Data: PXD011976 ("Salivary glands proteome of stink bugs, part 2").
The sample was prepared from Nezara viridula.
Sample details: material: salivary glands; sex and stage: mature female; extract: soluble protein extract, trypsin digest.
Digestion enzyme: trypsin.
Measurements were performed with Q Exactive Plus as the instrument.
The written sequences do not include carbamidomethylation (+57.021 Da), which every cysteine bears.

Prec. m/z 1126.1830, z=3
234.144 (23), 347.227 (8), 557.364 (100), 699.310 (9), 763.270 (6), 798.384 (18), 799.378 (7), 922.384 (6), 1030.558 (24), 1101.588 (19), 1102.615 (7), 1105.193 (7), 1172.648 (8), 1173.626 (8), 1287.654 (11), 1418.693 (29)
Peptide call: TESHLMVGAGDDEATESEVMDAACDVVPLLSK [90%]
PTMs: only the fixed ones
Chemical formula: C139H226N36O55S3
Precursor error: +3.4 ppm
Explained intensity: 84%
Cleavages seen: 9 of 31
Source protein: Importin N-terminal domain-containing protein (NEZAVI_LOCUS1864, A0A9P0H2X1)
Precursor neutral mass: 3375.527 Da
Residues whose order the peaks leave open: T1-M6, G8-V19, D21-A22, C24-V27, P28-L29, S31-K32
Marked peaks: 234.144: y2, 347.227: y3, 557.364: y5, 699.310: b6, 798.384: b7, 1030.558: y9, 1101.588: y10, 1287.654: y12, 1418.693: y13